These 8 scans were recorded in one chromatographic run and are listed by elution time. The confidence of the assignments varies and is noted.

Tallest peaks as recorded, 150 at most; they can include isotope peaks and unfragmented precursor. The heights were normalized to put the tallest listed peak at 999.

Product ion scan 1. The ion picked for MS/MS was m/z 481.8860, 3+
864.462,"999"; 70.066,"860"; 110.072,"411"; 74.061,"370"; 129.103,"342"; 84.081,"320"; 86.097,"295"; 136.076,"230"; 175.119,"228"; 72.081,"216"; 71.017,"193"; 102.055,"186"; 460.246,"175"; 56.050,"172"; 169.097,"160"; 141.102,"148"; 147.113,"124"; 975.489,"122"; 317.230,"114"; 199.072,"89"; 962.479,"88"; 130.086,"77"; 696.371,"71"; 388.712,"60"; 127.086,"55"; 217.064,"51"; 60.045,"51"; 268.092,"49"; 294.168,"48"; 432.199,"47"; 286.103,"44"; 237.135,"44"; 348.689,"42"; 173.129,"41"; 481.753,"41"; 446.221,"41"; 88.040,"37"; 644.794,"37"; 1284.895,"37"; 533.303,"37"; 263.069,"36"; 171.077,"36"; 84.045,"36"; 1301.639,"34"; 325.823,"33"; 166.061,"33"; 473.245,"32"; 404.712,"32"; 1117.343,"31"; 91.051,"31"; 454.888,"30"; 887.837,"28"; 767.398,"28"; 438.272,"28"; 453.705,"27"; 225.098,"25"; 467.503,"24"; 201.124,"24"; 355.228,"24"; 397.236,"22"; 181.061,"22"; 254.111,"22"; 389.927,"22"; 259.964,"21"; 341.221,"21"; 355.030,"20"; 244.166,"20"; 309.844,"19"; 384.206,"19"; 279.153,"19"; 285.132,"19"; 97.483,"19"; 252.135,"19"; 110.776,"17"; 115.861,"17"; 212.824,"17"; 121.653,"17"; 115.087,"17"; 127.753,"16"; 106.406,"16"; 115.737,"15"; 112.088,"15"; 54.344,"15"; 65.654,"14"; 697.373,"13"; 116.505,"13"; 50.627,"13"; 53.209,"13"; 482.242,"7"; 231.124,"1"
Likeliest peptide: M(+15.99)DSTEPAYSEK(+14.02)R [90%]
Modified residues: oxidation on M1 and methylation on K11; Share of listed intensity explained: 46%; Species: Homo sapiens
Interpreted peaks:
| m/z | ion |
|---|---|
| 60.05 | immonium S |
| 70.07 | immonium P |
| 74.06 | immonium T |
| 84.05 | immonium E-H2O |
| 88.04 | immonium D |
| 102.06 | immonium E |
| 112.09 | immonium R-NH3 |
| 136.08 | immonium Y |
| 175.12 | y1 |
| 199.07 | b2-CH4SO |
| 263.07 | b2 |
| 286.10 | b3-CH4SO |
| 317.23 | y2 |
| 348.69 | y5(2+) |
| 384.21 | y6(2+) |
| 533.30 | y4 |
| 696.37 | y5 |
| 697.37 | y5 iso1 |
| 767.40 | y6 |
| 864.46 | y7 |
| 975.49 | y8-H2O |

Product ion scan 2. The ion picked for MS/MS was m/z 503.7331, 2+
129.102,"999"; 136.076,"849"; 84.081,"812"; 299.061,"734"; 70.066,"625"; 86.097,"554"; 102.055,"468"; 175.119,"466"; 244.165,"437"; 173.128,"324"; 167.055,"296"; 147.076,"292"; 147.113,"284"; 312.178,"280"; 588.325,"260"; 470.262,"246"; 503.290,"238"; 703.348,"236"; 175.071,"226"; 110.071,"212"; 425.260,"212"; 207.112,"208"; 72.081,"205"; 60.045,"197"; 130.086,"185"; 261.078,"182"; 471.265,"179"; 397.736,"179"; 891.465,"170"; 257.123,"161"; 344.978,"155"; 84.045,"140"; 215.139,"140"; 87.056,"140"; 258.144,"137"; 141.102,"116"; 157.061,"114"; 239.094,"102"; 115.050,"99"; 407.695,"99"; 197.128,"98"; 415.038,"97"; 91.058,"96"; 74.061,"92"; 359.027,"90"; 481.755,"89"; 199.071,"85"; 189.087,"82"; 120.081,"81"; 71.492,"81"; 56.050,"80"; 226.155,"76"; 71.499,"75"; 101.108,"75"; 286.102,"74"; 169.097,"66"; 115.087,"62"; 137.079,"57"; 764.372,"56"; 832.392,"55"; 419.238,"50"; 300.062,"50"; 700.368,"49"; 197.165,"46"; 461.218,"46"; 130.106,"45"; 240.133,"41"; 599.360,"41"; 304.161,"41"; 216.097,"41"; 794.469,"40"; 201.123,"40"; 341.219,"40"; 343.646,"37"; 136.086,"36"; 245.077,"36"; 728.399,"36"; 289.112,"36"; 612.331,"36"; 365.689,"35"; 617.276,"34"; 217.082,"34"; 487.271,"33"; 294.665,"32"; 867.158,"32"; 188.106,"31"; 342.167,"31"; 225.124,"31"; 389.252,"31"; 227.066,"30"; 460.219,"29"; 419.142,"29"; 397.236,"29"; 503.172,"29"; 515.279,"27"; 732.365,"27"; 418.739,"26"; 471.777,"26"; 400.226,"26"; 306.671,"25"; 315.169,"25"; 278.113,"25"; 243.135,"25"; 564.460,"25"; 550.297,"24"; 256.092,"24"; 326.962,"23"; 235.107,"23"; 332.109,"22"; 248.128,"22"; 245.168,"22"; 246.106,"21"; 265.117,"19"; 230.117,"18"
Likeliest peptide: SSEDYIHR [99%]
Modified residues: none; Share of listed intensity explained: 32%; Species: Homo sapiens
Interpreted peaks:
| m/z | ion |
|---|---|
| 60.05 | a1 |
| 84.05 | immonium E-H2O |
| 86.10 | immonium L/I |
| 102.06 | immonium E |
| 110.07 | immonium H |
| 136.08 | immonium Y |
| 137.08 | immonium Y iso1 |
| 147.08 | a2 |
| 157.06 | b2-H2O |
| 175.07 | b2 |
| 175.12 | y1 |
| 286.10 | b3-H2O |
| 294.67 | y4(2+) |
| 312.18 | y2 |
| 332.11 | int SED |
| 407.70 | y6-H2O(2+) |
| 419.14 | b4 |
| 425.26 | y3 |
| 460.22 | y7(2+) |
| 588.33 | y4 |
| 703.35 | y5 |
| 832.39 | y6 |

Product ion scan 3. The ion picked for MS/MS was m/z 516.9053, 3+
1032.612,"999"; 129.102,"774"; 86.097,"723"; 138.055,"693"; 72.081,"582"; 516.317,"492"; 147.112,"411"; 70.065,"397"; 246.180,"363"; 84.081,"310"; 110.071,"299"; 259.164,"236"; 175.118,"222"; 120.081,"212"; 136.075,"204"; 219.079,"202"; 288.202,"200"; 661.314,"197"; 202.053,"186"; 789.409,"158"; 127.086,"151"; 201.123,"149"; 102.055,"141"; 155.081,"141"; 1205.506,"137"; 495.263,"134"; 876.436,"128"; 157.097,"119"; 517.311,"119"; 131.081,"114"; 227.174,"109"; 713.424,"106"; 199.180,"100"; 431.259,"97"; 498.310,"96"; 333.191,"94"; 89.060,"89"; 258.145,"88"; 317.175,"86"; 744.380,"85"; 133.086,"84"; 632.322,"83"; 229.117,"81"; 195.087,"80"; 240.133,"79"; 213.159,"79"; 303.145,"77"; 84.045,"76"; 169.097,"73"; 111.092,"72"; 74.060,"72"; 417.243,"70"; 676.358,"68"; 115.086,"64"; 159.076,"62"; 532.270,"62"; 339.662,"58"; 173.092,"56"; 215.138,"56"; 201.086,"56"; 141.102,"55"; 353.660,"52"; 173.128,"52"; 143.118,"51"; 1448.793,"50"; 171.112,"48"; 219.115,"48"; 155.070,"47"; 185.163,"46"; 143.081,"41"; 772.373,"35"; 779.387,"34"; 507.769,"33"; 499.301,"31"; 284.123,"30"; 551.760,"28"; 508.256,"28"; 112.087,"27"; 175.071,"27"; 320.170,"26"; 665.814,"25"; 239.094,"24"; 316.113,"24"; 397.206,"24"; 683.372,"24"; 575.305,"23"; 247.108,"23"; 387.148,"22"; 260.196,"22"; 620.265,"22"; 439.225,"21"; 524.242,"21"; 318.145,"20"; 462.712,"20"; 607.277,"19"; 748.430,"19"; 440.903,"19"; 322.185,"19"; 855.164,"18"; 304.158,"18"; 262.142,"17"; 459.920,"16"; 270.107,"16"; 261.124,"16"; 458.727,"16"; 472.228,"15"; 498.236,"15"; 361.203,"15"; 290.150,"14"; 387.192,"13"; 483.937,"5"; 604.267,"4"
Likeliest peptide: AM(+15.99)VEEGHFAAEDVK [65%]; else anything else [35%]
Interpreted peaks:
| m/z | ion |
|---|---|
| 72.08 | immonium V |
| 74.06 | y1(2+) |
| 84.05 | immonium E-H2O |
| 84.08 | immonium K-NH3 |
| 102.06 | immonium E |
| 110.07 | immonium H |
| 120.08 | immonium F |
| 129.10 | y1-H2O |
| 147.11 | y1 |
| 155.08 | b2-CH4SO |
| 219.08 | b2 |
| 246.18 | y2 |
| 290.15 | a3 |
| 318.15 | b3 |
| 361.20 | y3 |
| 458.73 | y8(2+) |
| 551.76 | y10(2+) |
| 607.28 | y11-H2O(2+) |
| 632.32 | y6 |
| 665.81 | y12(2+) |
| 779.39 | y7 |

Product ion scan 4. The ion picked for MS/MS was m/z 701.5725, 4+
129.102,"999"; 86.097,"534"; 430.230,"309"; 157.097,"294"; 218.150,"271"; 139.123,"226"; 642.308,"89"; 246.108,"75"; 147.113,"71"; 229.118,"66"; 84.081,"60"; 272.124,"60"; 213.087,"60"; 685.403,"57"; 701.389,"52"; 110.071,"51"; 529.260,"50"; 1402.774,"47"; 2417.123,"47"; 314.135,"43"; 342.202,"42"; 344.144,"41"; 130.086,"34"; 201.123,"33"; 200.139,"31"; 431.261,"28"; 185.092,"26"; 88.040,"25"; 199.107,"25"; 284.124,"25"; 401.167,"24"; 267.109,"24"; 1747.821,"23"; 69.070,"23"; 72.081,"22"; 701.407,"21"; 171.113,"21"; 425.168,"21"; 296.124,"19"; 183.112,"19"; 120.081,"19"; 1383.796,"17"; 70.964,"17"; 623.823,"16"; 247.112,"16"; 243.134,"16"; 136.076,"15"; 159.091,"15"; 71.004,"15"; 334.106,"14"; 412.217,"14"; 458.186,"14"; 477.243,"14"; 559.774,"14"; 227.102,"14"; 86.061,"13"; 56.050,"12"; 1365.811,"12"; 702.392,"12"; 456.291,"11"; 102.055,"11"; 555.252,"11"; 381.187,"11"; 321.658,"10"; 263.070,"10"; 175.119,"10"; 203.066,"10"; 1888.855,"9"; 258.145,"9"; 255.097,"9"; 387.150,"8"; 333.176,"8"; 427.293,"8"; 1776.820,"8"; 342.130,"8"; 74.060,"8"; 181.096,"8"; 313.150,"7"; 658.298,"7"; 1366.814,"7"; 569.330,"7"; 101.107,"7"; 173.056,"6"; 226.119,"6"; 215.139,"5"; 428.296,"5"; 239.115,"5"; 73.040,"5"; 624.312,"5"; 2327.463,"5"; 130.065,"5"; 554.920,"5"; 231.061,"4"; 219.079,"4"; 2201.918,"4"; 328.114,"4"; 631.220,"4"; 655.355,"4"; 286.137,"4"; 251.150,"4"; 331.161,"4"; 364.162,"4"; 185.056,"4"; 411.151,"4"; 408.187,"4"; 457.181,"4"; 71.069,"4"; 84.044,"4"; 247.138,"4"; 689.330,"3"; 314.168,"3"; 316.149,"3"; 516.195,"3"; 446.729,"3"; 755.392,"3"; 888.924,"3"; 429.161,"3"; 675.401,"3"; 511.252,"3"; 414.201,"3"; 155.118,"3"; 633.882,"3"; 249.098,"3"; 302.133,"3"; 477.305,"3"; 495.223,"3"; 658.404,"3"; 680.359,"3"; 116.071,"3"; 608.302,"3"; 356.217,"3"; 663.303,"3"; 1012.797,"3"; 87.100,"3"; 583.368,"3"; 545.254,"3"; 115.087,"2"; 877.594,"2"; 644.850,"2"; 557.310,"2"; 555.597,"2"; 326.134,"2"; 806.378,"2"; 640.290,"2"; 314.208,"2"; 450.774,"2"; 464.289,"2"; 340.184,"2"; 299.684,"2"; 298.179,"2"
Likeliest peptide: unidentified

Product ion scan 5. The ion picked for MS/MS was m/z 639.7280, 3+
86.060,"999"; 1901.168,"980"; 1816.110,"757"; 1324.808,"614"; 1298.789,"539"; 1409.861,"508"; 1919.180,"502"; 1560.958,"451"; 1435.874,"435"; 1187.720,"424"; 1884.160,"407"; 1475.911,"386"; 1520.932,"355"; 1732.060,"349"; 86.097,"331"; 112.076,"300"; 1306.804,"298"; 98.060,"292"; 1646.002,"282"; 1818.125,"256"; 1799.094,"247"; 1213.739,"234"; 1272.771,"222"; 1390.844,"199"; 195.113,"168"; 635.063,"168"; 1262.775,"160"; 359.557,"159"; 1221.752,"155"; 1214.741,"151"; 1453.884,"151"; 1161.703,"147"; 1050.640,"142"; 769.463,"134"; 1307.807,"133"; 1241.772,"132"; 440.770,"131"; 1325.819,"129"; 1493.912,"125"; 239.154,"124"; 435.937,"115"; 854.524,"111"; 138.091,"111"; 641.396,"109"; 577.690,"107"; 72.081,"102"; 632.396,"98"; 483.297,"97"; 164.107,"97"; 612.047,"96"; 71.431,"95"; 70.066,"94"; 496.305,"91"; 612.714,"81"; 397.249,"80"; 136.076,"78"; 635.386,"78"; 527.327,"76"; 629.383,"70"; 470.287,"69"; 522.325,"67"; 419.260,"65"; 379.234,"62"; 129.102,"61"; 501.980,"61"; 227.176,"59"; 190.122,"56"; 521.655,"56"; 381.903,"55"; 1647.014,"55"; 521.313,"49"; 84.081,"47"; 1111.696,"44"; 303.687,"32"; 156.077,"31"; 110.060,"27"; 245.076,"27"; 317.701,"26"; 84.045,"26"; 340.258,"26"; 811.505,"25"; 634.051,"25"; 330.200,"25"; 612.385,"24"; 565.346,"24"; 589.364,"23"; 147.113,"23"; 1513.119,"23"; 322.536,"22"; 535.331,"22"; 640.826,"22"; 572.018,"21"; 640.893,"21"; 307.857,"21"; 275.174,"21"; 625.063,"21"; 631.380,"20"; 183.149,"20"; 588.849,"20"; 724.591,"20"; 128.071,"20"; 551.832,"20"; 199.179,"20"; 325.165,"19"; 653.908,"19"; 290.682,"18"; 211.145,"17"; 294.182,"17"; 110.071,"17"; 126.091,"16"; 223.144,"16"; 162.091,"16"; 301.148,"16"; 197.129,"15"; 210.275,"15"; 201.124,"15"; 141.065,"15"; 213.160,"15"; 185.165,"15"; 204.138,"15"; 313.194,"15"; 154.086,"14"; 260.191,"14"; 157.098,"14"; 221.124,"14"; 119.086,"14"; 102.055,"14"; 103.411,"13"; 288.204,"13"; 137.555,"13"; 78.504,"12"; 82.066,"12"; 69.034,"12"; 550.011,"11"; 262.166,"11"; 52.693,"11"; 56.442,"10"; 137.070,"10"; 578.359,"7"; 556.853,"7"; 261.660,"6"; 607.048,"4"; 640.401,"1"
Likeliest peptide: none found

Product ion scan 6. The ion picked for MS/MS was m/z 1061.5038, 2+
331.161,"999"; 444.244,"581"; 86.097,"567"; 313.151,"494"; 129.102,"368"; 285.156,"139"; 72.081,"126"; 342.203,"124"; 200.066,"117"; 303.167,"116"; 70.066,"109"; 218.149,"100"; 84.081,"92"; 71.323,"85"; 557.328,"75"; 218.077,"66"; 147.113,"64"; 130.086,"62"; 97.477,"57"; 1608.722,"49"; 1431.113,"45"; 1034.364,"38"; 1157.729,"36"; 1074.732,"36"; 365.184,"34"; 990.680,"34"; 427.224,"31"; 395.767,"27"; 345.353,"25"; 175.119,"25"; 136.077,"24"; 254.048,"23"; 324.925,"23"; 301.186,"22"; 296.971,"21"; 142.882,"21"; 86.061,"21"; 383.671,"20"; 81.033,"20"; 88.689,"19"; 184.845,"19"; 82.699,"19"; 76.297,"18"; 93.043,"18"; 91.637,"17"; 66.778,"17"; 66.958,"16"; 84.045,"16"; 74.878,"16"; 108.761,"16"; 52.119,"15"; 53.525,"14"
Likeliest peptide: (+43.01)-SSILLDVKPWDDETDM(+15.99)AK [40%]; else anything else [60%]
Interpreted peaks:
| m/z | ion |
|---|---|
| 70.07 | immonium P |
| 72.08 | immonium V |
| 84.05 | immonium E-H2O |
| 84.08 | immonium K-NH3 |
| 86.10 | immonium L/I |
| 129.10 | y1-H2O |
| 130.09 | y1-NH3 |
| 147.11 | y1 |
| 200.07 | b2-H2O |
| 218.08 | b2 |
| 218.15 | y2 |
| 301.19 | y3-CH4SO |
| 303.17 | a3 |
| 313.15 | b3-H2O |
| 331.16 | b3 |
| 342.20 | int LLD |
| 365.18 | y3 |
| 444.24 | b4 |
| 557.33 | b5 |

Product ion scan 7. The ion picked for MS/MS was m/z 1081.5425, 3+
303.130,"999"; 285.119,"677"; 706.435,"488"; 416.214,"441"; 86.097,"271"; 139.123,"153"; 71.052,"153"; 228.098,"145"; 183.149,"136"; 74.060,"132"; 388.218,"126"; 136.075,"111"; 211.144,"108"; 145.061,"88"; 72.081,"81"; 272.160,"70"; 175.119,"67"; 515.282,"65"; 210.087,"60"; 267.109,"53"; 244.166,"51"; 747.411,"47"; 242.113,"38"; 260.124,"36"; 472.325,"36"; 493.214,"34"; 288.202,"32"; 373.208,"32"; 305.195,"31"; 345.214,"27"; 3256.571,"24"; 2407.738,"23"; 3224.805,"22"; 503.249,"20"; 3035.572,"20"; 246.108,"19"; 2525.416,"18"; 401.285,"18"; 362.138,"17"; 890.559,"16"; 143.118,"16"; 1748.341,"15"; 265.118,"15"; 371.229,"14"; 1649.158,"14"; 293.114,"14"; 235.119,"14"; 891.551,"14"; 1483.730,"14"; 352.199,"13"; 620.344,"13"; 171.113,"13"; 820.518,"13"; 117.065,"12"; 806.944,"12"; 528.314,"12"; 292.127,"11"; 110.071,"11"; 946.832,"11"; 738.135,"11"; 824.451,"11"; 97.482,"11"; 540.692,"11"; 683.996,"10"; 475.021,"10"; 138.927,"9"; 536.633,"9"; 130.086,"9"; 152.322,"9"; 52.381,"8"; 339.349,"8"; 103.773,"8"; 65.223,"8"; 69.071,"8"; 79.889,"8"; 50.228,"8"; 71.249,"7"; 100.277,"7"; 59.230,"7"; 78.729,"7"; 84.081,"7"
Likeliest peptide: (+43.01)-TTGIVM(+15.99)DSGDGVTHTVPIYEGYALPHAILR [40%]; else anything else [60%]
Interpreted peaks:
| m/z | ion |
|---|---|
| 72.08 | immonium V |
| 74.06 | immonium T |
| 86.10 | immonium L/I |
| 110.07 | immonium H |
| 117.07 | a1 |
| 136.08 | immonium Y |
| 143.12 | int GI-CO |
| 145.06 | b1 |
| 171.11 | int GI |
| 175.12 | y1 |
| 183.15 | int PI-CO |
| 211.14 | int PI |
| 228.10 | b2-H2O |
| 235.12 | int PH |
| 246.11 | b2 |
| 265.12 | int YE-CO |
| 272.16 | int TGI |
| 285.12 | b3-H2O |
| 288.20 | y2 |
| 292.13 | int GYA |
| 293.11 | int YE |
| 303.13 | b3 |
| 305.20 | y5(2+) |
| 362.14 | int VM(+15.99)D |
| 371.23 | int TGIV |
| 388.22 | a4 |
| 401.29 | y3 |
| 416.21 | b4 |
| 472.33 | y4 |
| 503.25 | int PIYE |
| 515.28 | b5 |
| 620.34 | y11(2+) |
| 706.44 | y6 |
| 806.94 | y14(2+) |
| 890.56 | y8 |

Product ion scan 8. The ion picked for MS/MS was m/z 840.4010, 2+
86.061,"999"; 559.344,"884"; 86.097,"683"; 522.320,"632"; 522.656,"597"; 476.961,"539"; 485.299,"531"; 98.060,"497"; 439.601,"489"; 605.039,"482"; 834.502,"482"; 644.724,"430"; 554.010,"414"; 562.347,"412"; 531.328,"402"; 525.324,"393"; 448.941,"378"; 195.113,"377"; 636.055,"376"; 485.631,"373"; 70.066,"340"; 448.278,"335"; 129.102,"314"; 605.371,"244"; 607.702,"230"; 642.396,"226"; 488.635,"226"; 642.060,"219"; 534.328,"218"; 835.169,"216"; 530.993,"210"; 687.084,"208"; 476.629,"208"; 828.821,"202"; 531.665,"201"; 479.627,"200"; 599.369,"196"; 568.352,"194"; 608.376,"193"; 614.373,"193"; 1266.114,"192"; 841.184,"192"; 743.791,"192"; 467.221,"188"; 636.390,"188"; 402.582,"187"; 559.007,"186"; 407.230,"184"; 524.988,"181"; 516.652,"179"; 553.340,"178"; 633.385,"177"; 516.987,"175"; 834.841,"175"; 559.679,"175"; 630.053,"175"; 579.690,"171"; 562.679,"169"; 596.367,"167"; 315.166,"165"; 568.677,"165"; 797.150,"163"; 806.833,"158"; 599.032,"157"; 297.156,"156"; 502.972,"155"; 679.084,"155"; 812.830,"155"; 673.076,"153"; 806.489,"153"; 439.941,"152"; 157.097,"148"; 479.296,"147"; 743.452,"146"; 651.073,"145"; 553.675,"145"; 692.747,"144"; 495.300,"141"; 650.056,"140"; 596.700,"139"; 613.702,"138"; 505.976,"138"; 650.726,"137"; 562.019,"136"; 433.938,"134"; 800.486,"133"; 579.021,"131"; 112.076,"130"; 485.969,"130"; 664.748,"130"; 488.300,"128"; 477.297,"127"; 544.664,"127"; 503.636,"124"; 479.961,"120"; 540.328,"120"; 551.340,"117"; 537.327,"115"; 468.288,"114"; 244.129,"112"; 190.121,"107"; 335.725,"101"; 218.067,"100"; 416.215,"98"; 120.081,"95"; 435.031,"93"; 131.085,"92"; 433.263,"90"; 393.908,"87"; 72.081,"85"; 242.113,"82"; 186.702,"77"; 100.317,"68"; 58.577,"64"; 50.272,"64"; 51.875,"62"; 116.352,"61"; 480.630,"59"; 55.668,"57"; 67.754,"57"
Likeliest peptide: unassigned

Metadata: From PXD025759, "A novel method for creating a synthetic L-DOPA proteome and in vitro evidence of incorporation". Organism(s): Homo sapiens. Conditions of this sample: strain: SH-SY5Y; material: cell lysate tryptic digest (pooled, untreated cells); treatment: tyrosinase conversion; dose: tyrosinase:peptide 10:1. The sample was digested using trypsin. Acquisition was done on Q Exactive.